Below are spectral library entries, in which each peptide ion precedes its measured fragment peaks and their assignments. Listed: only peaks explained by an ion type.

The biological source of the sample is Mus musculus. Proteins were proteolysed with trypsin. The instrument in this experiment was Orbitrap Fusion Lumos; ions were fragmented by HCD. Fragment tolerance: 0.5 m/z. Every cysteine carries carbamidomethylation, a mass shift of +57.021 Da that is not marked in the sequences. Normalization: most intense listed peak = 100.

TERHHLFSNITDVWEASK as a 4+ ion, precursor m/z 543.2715
159.15	21	imm W
234.25	9	y2
305.27	16	y3
387.93	14	b6(2+)
416.28	9	y4-H2O
434.29	27	y4
446.58	21	b11(3+)
461.47	14	b7(2+)
553.01	37	b9-H2O(2+)
561.79	100	b9(2+)
618.57	55	b10(2+)
620.33	48	y5
621.35	17	y5 M+1
719.41	25	y6
726.56	65	b12(2+)
774.36	11	b6
834.41	39	y7
835.39	22	y7 M+1
935.35	15	y8
936.38	9	y8 M+1
P(correct): 99%

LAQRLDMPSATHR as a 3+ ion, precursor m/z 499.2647
175.19	19	y1
185.17	22	b2
325.83	11	y6-H2O(2+)
334.81	100	y6(2+)
349.37	32	b6(2+)
400.41	19	y7(2+)
413.26	21	y3
484.31	33	y4
493.22	31	parent-H2O(3+)
571.27	59	y5
572.25	20	y5 M+1
656.45	58	y11(2+)
668.35	87	y6
669.33	31	y6 M+1
691.97	76	y12(2+)
697.37	94	b6
698.33	35	b6 M+1
799.36	8	y7
828.39	63	b7
829.38	34	b7 M+1
P(correct): 99%